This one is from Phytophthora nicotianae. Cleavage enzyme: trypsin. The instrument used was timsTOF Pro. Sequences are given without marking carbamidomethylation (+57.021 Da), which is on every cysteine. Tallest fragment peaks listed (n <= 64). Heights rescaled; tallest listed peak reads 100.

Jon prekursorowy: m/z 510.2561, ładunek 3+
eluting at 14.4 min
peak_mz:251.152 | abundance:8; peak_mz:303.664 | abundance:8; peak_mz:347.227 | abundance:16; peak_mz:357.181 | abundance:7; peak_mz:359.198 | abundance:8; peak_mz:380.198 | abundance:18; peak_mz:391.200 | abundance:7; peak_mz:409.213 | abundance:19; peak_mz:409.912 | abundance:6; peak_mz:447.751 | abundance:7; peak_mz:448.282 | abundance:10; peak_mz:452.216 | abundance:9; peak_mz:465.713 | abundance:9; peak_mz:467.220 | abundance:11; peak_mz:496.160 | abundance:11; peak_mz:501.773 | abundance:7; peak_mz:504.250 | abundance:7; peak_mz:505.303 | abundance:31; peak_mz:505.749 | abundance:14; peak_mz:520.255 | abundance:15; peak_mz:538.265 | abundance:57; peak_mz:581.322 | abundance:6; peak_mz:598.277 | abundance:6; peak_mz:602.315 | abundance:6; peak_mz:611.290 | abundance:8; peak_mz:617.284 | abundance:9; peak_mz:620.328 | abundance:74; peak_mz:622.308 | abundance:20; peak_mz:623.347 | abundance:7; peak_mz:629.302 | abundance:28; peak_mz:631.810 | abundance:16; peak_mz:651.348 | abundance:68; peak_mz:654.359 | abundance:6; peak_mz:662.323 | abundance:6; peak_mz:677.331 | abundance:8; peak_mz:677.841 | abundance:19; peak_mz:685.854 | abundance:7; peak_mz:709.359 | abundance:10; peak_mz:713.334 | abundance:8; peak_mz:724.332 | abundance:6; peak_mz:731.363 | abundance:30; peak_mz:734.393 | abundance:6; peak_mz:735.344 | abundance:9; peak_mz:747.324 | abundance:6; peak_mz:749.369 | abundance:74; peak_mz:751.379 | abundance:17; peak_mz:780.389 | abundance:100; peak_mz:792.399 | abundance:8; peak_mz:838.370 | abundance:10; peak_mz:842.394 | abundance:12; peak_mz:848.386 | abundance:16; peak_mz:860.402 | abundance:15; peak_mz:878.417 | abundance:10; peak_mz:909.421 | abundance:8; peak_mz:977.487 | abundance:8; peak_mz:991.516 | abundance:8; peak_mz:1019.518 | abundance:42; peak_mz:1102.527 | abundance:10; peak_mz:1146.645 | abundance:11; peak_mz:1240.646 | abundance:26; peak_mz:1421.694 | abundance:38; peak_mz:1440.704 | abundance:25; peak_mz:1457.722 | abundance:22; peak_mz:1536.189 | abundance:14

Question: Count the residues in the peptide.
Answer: Length: 14 residues.

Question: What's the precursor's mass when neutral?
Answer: The value is 1527.746 Da, the product of (m/z − 1.00728) and 3.

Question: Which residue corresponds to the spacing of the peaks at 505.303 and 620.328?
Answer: A gap of 115.025 fits asparagine (N) with deamidation, residue mass 115.027.

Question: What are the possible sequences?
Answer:
1. ASIHELEEN(deam)GTISK | 0.99

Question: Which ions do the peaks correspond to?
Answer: 347.227 is y3, 448.282 is y4, 505.303 is y5, 620.328 is y6, 749.369 is y7, 878.417 is y8, 629.302 is y11^2, 685.854 is y12^2, 1457.722 is y13, 409.213 is b4, 538.265 is b5, 651.348 is b6, 780.389 is b7, 909.421 is b8, 602.315 is y6-18, 731.363 is y7-18, 860.402 is y8-18, 1102.527 is y10-18, 677.331 is y12-17^2, 1440.704 is y13-17, 520.255 is b5-18, 504.250 is p-18^3, 251.152 is internal IH

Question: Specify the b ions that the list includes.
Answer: b4, b5, b6, b7 and b8.

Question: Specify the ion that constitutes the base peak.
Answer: m/z 780.389, ion b7, the first 7 residues (ASIHELE), charge 1+.